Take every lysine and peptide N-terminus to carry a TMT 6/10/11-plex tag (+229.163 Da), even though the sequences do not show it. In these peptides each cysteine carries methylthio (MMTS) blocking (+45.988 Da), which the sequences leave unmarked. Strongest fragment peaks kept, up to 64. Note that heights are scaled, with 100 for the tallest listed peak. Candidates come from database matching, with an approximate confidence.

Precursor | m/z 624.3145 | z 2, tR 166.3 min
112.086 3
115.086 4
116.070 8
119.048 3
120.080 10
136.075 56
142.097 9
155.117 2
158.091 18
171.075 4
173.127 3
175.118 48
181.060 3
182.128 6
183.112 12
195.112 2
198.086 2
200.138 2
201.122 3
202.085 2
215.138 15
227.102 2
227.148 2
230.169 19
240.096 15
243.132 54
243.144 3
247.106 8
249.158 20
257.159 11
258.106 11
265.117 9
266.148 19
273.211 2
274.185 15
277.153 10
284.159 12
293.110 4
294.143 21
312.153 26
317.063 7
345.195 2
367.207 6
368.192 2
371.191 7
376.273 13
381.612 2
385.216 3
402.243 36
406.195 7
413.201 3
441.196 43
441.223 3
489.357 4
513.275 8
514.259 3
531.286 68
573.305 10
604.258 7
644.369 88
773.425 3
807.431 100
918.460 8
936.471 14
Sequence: DWLYEHR (confidence 0.80) / other (confidence 0.20)
Precursor neutral mass: 1246.614 Da
Ions assigned: imm(R-NH3) (112.09), imm(Y) (136.08), y(1)-NH3 (158.09), y(1) (175.12), b(1) (345.20), y(3) (441.22), b(2)-H2O (513.28), b(2) (531.29), b(3) (644.37), b(4) (807.43), b(5)-H2O (918.46), b(5) (936.47)

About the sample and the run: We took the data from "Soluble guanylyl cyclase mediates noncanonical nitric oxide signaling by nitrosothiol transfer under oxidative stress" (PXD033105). Species listed for the study: Mus musculus and Rattus norvegicus. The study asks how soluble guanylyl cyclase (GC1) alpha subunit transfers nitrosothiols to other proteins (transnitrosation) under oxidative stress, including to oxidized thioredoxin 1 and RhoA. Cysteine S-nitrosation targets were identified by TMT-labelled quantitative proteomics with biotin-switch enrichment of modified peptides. Proteins were digested with trypsin. The experiment used Q Exactive HF as its mass spectrometer.